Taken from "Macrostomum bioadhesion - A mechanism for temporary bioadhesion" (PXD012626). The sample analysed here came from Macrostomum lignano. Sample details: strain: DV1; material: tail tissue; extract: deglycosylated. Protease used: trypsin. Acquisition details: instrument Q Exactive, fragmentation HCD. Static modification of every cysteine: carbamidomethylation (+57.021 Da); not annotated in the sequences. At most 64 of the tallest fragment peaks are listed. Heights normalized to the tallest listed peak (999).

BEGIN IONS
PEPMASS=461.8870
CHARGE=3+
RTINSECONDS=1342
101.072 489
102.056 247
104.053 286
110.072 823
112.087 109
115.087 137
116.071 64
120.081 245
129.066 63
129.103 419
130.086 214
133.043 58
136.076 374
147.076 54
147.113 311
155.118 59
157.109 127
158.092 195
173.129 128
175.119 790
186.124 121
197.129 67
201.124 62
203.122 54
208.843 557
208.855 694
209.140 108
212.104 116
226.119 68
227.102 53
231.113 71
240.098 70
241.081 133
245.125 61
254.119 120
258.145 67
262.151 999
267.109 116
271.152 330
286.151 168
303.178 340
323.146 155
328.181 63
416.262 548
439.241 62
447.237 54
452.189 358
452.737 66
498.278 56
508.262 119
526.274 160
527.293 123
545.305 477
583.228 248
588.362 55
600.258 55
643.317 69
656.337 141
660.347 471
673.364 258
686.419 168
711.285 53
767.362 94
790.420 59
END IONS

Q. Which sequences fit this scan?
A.
* NAHEMQQELQR (confidence 99%)

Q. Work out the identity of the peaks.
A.
101.072: imm. Q
102.056: imm. E
104.053: imm. M
110.072: imm. H
112.087: imm. R-NH3
157.109: y_1-H2O
158.092: a_2
175.119: y_1
286.151: y_2-NH3
303.178: y_2
323.146: b_3
328.181: y_5-H2O^2
416.262: y_3
452.189: b_4
527.293: y_4-H2O
545.305: y_4
583.228: b_5
656.337: y_5-NH3
673.364: y_5
711.285: b_6